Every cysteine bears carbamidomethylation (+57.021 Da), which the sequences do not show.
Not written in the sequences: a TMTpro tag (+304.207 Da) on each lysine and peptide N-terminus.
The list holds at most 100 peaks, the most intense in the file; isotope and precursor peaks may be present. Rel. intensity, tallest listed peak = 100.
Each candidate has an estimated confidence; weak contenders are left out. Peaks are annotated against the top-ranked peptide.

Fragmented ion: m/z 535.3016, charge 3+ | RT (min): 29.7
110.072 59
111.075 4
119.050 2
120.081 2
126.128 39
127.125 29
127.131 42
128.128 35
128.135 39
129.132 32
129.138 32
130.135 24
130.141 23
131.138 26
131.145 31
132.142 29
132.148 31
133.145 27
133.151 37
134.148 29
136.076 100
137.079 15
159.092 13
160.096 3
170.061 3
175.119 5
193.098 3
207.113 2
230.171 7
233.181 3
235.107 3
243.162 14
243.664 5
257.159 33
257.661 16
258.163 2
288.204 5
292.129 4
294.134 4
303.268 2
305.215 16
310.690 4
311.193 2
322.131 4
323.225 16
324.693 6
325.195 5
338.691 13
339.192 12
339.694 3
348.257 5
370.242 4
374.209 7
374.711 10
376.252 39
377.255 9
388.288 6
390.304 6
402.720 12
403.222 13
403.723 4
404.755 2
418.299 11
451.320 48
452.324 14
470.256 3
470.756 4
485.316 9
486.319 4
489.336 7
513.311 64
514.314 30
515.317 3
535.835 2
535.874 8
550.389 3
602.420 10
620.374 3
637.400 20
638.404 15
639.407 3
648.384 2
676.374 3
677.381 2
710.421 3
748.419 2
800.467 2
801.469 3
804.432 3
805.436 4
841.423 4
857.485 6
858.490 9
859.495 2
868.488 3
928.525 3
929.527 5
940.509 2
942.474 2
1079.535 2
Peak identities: y1 +K 451.320, y2 +W 637.400, y3 +Y 800.467, y4 +G 857.485, y5 +A 928.525, b1 +A 376.252, b2 +H 513.311, b2^2 257.159, b3 +Y 676.374, b3^2 338.691, b4^2 +A 374.209, b5 +G 804.432, b5^2 402.720, y2-NH3 620.374, y2-NH3^2 310.690, a1 348.257, a2 485.316, a3 648.384, YA-CO internal 207.113, YA internal 235.107, YAG internal 292.129, imm. H 110.072, imm. Y 136.076, imm. W 159.092, tag ion 305.215, reporter ion 126.128, reporter ion 127.125, reporter ion 127.131, reporter ion 128.128, reporter ion 128.135, reporter ion 129.132, reporter ion 129.138, reporter ion 130.135, reporter ion 130.141, reporter ion 131.138, reporter ion 131.145, reporter ion 132.142, reporter ion 132.148, reporter ion 133.145, reporter ion 133.151, reporter ion 134.148, imm. H isotope 111.075, imm. Y isotope 137.079, imm. W isotope 160.096, b2^2 isotope 257.661, b2^2 2nd isotope 258.163, y2-NH3^2 isotope 311.193, b1 isotope 377.255, y1 isotope 452.324, a2 isotope 486.319, b2 isotope 514.314, b2 2nd isotope 515.317, y2 isotope 638.404, y2 2nd isotope 639.407
Candidates: {"AHYAGYWK": "99%"}
Precursor error: +1.6 ppm; Intensity explained: 82%; Cleavages seen: 7 of 7; Protein: Enoyl-CoA delta isomerase 1, mitochondrial (ECI1, P42126); Precursor neutral mass: 1602.883 Da; Cleavage: one end was not made by the enzyme; Order not shown by the fragments: none

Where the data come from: Sample species: Homo sapiens. Sample conditions: material: cells; health: childhood B cell precursor acute lymphoblastic leukemia; extract: soluble protein after heat treatment; fraction: 56. Peptides were generated by digestion with trypsin. Fragmentation was carried out by HCD, with Q Exactive HF as the instrument.